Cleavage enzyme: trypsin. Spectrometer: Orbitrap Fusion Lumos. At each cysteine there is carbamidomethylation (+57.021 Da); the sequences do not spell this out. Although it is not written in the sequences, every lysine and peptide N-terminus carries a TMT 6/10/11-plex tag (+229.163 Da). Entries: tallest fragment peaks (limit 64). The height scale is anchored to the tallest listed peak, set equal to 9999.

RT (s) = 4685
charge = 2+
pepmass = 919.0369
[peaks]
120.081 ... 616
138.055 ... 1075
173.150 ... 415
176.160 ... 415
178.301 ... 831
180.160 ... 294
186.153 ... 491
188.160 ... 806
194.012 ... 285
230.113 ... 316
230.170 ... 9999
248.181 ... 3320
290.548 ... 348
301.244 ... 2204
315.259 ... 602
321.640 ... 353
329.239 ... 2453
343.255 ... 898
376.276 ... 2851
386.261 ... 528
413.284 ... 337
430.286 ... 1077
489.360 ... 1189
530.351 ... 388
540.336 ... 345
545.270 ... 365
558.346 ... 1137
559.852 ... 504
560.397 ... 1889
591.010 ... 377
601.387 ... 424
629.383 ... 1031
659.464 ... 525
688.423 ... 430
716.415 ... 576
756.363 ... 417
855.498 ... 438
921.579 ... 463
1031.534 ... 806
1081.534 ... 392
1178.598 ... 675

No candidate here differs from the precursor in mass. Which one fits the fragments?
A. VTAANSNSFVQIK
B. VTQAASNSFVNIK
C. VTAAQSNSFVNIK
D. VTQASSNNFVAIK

D = VTQASSNNFVAIK.

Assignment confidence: near certain, 99%
Identified fragments:
376.276: y1
489.360: y2
560.397: y3
659.464: y4
329.239: b1
430.286: b2
558.346: b3
629.383: b4
716.415: b5
1031.534: b8
1178.598: b9
540.336: b3-H2O
301.244: a1
530.351: a3
601.387: a4
688.423: a5
230.113: int TQ
120.081: F immonium
230.170: whole tag